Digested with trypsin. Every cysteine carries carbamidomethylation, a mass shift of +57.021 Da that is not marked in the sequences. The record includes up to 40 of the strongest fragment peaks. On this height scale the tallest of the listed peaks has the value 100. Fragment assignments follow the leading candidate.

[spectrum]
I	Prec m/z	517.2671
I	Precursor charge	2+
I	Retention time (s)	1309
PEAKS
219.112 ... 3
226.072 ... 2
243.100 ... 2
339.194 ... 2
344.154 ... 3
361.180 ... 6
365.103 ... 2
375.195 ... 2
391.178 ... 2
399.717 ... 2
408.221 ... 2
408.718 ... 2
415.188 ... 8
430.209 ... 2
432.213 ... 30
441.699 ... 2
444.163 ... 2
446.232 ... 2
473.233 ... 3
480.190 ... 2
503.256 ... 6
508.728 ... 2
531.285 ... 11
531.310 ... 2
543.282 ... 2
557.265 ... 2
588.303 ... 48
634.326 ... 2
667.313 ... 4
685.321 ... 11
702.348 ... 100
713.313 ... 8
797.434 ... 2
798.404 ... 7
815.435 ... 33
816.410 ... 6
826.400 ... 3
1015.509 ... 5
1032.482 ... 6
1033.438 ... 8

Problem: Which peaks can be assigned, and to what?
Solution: y3 +GER 361.180, y4 +A 432.213, y5 +V 531.285, y6 +G 588.303, y7 +N 702.348, y8 +I 815.435, y8^2+ 408.221, b2 +AF 219.112, b4 +IN 446.232, b5 +G 503.256, y3-NH3 344.154, y4-NH3 415.188, y7-NH3 685.321, y8-H2O 797.434, y8-NH3 798.404, y9-NH3^2+ 473.233

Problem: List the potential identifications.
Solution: AFINGVAGER
Chance of being right: 99%

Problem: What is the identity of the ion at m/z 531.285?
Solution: m/z 531.285 is labelled y5, which refers to the last 5 residues (VAGER), charge 1+.

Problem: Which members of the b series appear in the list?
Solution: b2, b4 and b5.

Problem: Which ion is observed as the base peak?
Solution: Ion y7 is the peak at m/z 702.348: the last 7 residues (NGVAGER), charge 1+.